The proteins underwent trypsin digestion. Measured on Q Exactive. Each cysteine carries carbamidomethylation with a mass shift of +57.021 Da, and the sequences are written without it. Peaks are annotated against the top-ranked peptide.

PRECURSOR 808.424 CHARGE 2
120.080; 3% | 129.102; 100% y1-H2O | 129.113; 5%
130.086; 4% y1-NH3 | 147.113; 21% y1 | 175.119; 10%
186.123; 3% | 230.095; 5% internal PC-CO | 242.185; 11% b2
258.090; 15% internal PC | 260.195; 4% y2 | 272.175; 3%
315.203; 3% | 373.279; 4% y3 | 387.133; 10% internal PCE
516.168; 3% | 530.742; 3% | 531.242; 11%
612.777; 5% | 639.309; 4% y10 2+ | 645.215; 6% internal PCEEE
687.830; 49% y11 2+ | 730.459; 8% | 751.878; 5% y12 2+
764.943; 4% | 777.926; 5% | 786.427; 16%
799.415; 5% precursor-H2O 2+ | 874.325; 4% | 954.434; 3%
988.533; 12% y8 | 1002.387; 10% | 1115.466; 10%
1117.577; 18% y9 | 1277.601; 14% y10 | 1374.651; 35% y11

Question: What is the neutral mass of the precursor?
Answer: Evaluating 2 × (m/z − 1.00728) gives 1614.833 Da.

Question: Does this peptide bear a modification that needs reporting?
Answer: The answer is no.

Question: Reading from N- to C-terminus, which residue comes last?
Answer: K, lysine.

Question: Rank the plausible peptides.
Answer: LKPCEEETQQLIK - 99%

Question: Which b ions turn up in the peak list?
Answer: b2.

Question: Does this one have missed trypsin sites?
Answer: Zero.